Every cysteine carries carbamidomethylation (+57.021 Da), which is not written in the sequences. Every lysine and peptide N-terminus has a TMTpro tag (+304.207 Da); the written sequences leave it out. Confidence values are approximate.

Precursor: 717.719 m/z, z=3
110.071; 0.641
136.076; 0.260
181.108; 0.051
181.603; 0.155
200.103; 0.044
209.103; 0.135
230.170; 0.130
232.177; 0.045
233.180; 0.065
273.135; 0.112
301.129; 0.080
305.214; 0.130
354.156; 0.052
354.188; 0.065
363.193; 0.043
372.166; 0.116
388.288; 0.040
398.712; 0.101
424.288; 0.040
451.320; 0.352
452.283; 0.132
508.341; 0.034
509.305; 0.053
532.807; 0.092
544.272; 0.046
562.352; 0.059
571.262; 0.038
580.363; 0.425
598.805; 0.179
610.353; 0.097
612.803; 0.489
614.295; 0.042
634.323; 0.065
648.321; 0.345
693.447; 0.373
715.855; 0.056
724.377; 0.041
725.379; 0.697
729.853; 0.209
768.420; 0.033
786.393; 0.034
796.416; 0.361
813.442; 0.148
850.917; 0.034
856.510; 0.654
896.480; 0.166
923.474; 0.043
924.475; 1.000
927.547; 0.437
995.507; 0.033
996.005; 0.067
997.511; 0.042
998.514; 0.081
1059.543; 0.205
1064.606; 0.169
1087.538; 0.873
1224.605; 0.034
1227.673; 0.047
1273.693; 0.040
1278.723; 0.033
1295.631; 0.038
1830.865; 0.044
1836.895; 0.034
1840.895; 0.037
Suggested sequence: FGTDAQYHAYIEK
Est. probability: 99%
Alternative assignments: none found
Modifications: only the fixed ones
Intensity explained: 83%
Bond coverage: 12 of 12
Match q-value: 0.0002
Measured neutral mass: 2150.135 Da
Peptide ends: one end was not made by the enzyme
Order not fixed by the main ion series: none
Annotation:
924.475	b6
1087.538	b7
725.379	b4
856.510	y4
110.071	H immonium
612.803	b8++
927.547	y5
580.363	y2
693.447	y3
796.416	b5
451.320	y1
648.321	b9++
136.076	Y immonium
729.853	b10++
1059.543	a7
1064.606	y6
896.480	a6
209.103	int. HA
452.283	b1
305.214	tag ion
372.166	int. YHA
273.135	int. YH-CO
610.353	b3
532.807	y6++
301.129	int. YH
562.352	y2-H2O
509.305	b2
181.108	int. HA-CO
1227.673	y7
200.103	int. AQ
424.288	a1
1295.631	b9
850.917	b12++
1224.605	b8
786.393	b11++
768.420	a5

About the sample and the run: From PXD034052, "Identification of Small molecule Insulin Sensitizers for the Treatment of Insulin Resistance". Organism(s): Mus musculus. Conditions of this sample: multiplex: pooled TMTpro-16plex channels of mixed experimental conditions. Proteins were digested with trypsin. Measured on Orbitrap Eclipse (HCD).